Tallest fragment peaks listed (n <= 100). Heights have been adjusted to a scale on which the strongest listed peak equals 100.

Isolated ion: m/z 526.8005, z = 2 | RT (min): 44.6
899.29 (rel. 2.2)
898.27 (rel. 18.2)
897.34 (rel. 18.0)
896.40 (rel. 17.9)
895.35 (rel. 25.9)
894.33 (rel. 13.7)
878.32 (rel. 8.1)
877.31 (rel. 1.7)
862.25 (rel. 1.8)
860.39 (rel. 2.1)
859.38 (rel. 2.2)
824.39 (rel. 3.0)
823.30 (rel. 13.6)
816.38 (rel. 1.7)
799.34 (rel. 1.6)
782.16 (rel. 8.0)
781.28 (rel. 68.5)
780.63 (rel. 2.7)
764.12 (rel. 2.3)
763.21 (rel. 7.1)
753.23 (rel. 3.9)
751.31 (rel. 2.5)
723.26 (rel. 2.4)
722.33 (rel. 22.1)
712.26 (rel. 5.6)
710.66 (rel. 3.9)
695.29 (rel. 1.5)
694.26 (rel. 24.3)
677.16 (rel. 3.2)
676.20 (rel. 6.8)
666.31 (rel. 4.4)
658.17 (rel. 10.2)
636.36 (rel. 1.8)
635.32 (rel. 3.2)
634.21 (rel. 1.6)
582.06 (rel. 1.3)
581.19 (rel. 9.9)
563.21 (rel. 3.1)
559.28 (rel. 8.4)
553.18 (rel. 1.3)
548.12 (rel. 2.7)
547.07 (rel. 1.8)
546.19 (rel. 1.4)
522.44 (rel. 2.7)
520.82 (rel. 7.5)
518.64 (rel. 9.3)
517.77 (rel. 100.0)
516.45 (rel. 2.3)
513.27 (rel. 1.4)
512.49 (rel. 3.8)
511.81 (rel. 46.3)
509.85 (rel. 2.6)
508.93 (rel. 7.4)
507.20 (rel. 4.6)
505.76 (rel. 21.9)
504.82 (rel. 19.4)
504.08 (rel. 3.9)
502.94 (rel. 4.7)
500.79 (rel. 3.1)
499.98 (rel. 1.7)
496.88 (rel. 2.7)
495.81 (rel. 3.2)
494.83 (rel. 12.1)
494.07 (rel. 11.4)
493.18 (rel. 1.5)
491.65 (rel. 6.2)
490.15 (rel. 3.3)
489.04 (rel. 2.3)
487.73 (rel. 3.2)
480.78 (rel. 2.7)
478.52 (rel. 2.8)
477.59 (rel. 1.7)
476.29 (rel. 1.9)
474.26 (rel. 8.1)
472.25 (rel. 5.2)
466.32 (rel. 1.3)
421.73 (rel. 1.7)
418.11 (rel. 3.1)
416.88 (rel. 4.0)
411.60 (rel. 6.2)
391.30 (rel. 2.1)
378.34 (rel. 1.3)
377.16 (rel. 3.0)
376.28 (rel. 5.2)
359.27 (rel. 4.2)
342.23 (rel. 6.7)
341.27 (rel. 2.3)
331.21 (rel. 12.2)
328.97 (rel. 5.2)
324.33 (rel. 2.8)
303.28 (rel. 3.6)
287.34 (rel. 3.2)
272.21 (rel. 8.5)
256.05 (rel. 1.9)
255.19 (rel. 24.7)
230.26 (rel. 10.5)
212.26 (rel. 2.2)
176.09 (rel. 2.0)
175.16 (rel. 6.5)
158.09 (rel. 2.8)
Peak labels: y1 175.16 | y2 272.21 | b1 331.21 | y3 359.27 | y4 472.25 | b2 494.07 | p-H2O++ 517.77 | y5 559.28 | b3-H2O 563.21 | b3 581.19 | b3 iso1 582.06 | b4-H2O 676.20 | b4-H2O iso1 677.16 | b4 694.26 | b4 iso1 695.29 | y6 722.33 | y6 iso1 723.26 | b5-H2O 763.21 | b5-H2O iso1 764.12 | b5 781.28 | b5 iso1 782.16 | b6 878.32
First choice: [TMT6plex]-TYSLSPR - confident
Modified residues: a TMT 6/10/11-plex tag on the N-terminus | Molecular formula: C44[13C]4H78N11[15N]O14 | Mass error: -0.0 ppm | Bonds covered: 6 of 6 | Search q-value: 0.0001 | Organism: Mus musculus | Observed mass: 1051.586 Da | Order not fixed by the main ion series: none

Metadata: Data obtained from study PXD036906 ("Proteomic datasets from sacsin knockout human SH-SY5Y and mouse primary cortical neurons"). The sample derives from Mus musculus. Protease for the digest: trypsin. MS2 fragmentation method: CID. Low-resolution MS/MS; allow 0.5 m/z on fragment masses.